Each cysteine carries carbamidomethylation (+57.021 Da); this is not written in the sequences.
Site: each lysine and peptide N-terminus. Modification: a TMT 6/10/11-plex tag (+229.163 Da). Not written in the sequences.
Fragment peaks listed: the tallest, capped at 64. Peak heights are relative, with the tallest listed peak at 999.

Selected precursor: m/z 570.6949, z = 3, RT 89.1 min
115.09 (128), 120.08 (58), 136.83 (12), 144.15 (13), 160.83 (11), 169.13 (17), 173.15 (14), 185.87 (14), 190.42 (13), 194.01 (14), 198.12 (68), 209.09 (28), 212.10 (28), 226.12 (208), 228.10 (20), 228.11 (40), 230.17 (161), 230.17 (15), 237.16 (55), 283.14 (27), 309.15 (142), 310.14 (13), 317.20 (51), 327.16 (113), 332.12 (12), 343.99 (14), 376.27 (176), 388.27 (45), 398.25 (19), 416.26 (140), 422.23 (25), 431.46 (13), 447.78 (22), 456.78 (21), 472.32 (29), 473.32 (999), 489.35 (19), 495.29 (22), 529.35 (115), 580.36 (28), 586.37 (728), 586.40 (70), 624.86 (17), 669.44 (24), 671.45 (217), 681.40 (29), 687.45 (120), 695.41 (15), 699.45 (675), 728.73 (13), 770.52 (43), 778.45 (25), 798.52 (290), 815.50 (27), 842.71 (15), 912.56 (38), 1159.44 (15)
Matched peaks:
ion	m/z
y1	376.27
y2	473.32
y2++	237.16
y3	586.40
y4	687.45
y5	815.50
y6	912.56
y6++	456.78
b1	317.20
b2	416.26
b3	529.35
b4	586.37
b5	699.45
b6	798.52
y4-H2O	669.44
y6-H2O++	447.78
b2-H2O	398.25
a2	388.27
a5	671.45
a6	770.52
int. PQ-CO	198.12
int. PQ	226.12
int. PQT-H2O	309.15
int. PQT	327.16
whole tag	230.17
Candidate peptides:
1. SVLGLVPQTLPK 0.99
Formula: C74[13C]8H142N16[15N]2O20
Theoretical neutral mass: 1709.0857 Da
Error: -13.3 ppm
Backbone bonds with an ion: 11 of 11
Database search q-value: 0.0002
Observed mass: 1709.063 Da
Order not shown by the fragments: none

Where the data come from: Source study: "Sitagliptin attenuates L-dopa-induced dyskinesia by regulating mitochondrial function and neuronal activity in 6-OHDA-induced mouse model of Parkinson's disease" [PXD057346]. The sample originates from Mus musculus. The sample: run type: fraction series; material: striatum; mixed conditions: vehicle + L-dopa and sitagliptin + L-dopa; fraction: fraction 07. Digestion: trypsin. Instrument: Orbitrap Exploris 240, HCD.